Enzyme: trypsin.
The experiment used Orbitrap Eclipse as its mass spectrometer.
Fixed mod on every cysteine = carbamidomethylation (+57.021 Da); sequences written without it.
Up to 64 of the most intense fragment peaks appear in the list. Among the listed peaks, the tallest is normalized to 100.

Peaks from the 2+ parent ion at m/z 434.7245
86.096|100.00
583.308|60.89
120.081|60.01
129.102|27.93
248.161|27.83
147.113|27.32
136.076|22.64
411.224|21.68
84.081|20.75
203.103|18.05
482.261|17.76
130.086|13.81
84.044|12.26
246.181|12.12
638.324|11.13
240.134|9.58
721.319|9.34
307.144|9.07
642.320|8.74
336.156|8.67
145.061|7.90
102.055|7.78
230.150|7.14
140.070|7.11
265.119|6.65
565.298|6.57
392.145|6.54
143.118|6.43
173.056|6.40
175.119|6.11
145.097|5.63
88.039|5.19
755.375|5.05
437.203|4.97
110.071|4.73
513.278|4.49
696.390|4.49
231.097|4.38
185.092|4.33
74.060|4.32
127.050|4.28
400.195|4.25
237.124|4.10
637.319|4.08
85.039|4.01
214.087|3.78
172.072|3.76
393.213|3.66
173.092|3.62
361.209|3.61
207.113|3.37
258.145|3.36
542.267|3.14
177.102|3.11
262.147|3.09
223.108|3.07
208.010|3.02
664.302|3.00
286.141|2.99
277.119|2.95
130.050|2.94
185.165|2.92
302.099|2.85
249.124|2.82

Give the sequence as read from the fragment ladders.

Precursor m/z = 434.7245, charge = 2+, neutral mass = 867.434 Da.

In the y series, reading runs from the C-terminus and begins at water plus a proton (19.018):
y1 147.113: +128.095 = K
y2 248.161: +101.048 = T
y3 411.224: +163.063 = Y
y4 482.261: +71.037 = A
y5 583.308: +101.047 = T
y6 696.390: +113.082 = L/I
From the last y ion to the intact peptide (MH+): 172.05 = maybe D + G; order not shown

b ions read from the N-terminal end; the starting point is a proton (1.007):
b2 173.056: +172.049 = maybe D + G; order not shown
b3 286.141: +113.085 = L/I

Putting the steps together: (172.049 Da)LTAYTK. This is not a full sequence. I and L are not distinguished.

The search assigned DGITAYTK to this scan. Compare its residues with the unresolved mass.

172.049: DG, 172.048 by calculation
Total: 867.434 Da calculated, 867.434 Da from the precursor.

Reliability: 99%
Peak assignments: 74.060 Imm-T | 84.081 Imm-K-NH3 | 86.096 Imm-L/I | 88.039 a1 | 129.102 y1-H2O | 130.086 y1-NH3 | 136.076 Imm-Y | 145.061 a2 | 145.097 internal-TA-CO | 147.113 y1 | 173.056 b2 | 173.092 internal-TA | 230.150 y2-H2O | 237.124 internal-YT-CO | 248.161 y2 | 258.145 a3 | 265.119 internal-YT | 286.141 b3 | 336.156 internal-TAY | 393.213 y3-H2O | 411.224 y3 | 437.203 internal-TAYT | 482.261 y4 | 565.298 y5-H2O | 583.308 y5 | 696.390 y6